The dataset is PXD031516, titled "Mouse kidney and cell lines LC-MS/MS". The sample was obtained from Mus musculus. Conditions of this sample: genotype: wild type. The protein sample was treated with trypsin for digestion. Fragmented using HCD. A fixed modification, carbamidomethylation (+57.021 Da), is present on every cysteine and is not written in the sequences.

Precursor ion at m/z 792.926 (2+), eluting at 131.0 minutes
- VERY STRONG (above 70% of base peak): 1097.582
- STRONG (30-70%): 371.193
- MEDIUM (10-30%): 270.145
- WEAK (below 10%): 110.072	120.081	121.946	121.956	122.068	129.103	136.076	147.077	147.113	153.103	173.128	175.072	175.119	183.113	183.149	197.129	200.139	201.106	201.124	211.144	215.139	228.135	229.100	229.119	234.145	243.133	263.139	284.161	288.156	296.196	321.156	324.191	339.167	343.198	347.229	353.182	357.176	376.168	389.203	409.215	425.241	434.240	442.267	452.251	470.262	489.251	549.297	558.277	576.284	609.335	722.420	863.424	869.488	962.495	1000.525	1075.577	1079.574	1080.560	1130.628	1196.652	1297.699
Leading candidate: SSLTVPMFLSLFSR
P(correct): 0.99
Molecular formula: C73H117N17O20S
From protein: Myb-binding protein 1A (Mybbp1a, Q7TPV4)
Residues the ladder does not order: S10-S13
Assignments: y9 = 1097.582, b4-H2O = 371.193, b3-H2O = 270.145, internal VP = 197.129, F immonium = 120.081, b4 = 389.203, b5-H2O = 470.262, b2 = 175.072, y10 = 1196.652, y7 = 869.488, y1 = 175.119, internal PMF = 376.168, internal SL = 201.124, y5 = 609.335, internal SL-CO = 173.128, y11 = 1297.699, b3 = 288.156, y9-NH3 = 1080.560, internal SL-H2O = 183.113, internal LT = 215.139, y8 = 1000.525, y9-H2O = 1079.574, y6 = 722.420, internal PM = 229.100, internal PM-CO = 201.106, internal PMFL = 489.251, y9^2+ = 549.297, internal PMFLS = 576.284, a2 = 147.077